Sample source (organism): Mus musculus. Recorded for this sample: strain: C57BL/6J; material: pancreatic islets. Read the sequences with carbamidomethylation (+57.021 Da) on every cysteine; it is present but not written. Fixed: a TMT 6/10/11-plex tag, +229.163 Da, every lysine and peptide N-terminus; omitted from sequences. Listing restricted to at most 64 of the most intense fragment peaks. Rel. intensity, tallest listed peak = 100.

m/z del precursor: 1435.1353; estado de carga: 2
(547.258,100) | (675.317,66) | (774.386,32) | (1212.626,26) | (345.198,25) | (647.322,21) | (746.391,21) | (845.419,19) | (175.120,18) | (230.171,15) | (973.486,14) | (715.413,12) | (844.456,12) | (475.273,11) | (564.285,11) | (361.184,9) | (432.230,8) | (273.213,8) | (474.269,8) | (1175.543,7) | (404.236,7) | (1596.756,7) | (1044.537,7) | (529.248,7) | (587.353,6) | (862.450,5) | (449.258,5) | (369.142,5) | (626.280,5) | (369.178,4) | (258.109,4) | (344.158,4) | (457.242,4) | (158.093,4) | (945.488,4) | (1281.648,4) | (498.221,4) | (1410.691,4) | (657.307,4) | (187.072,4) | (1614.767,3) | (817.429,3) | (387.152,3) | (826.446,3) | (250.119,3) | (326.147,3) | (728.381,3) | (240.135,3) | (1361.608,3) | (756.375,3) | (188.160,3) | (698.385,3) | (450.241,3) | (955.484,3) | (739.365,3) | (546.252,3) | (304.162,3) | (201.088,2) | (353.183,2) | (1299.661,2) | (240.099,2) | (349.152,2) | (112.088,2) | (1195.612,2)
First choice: DSDQVAQSDGEES(ph)PAAEEQLLGER
Confidence in the match: firm, 98%
Mods: phosphorylation on S13 | Matched intensity: 87% | Bonds covered: 18 of 23 | From protein: Protein transport protein Sec31A (Sec31a, Q3UPL0) | Organism: Mus musculus | Neutral mass: 2868.256 Da | Order taken from the database: S8-D9, G10-E11, E12-S13, P14-A15, A16-E17
Annotation: 175.120 y1, 304.162 y2, 361.184 y3, 474.269 y4, 587.353 y5, 715.413 y6, 844.456 y7, 1044.537 y9, 1212.626 y11, 345.198 b1, 432.230 b2, 547.258 b3, 675.317 b4, 774.386 b5, 845.419 b6, 973.486 b7, 1175.543 b9, 1361.608 b11, 158.093 y1-NH3, 344.158 y3-NH3, 457.242 y4-NH3, 698.385 y6-NH3, 826.446 y7-H2O, 1281.648 y12-H3PO4, 1410.691 y13-H3PO4, 1596.756 y15-H3PO4, 529.248 b3-H2O, 657.307 b4-H2O, 756.375 b5-H2O, 404.236 a2, 647.322 a4, 746.391 a5, 817.429 a6, 945.488 a7, 187.072 int. GE, 201.088 int. AE, 240.099 int. EQ-H2O, 240.135 int. PAA, 258.109 int. EQ, 369.142 int. EEQ-H2O, 369.178 int. PAAE, 387.152 int. EEQ, 498.221 int. PAAEE, 626.280 int. PAAEEQ, 112.088 imm. R-NH3, 230.171 whole tag